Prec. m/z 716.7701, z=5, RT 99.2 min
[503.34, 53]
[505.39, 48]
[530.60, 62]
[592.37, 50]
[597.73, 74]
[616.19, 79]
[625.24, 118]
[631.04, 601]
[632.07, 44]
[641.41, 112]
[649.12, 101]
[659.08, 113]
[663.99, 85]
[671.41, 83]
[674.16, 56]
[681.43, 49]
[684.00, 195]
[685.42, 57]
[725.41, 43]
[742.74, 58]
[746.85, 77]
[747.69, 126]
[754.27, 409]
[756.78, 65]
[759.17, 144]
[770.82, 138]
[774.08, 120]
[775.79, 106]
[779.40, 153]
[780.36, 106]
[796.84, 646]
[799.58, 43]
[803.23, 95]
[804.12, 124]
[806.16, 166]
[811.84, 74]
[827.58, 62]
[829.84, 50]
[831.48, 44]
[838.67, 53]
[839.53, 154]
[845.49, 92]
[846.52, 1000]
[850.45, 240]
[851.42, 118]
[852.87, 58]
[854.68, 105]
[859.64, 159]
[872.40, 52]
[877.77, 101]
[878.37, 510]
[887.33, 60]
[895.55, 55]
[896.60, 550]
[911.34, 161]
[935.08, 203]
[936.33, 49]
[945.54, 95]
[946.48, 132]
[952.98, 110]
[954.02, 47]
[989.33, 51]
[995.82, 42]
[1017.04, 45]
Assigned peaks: y4 (503.34), y6 (779.40), y7 (850.45), y14^2 (796.84), y16^2 (895.55), y17^2 (952.98), b17^2 (945.54), b17^3 (631.04), y7+i (851.42)
Sequences that fit:
  DARKIWC(cam)FGPDTTGANVVVDQTKAVAYLNEIK - secure, 99%
Modifications: carbamidomethylation on C7; Calculated monoisotopic mass: 3578.8192 Da; Precursor mass error: -1.4 ppm; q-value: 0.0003; Protein match: Elongation factor 2 (eft201, O14460); Taxon: Schizosaccharomyces pombe; Observed mass: 3578.814 Da

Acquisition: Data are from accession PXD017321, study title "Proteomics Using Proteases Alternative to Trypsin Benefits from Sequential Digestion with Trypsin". Source organism: Schizosaccharomyces pombe OY26. Mass spectrometer LTQ Orbitrap Elite, fragmentation CID. Low-resolution MS/MS; allow 0.5 m/z on fragment masses.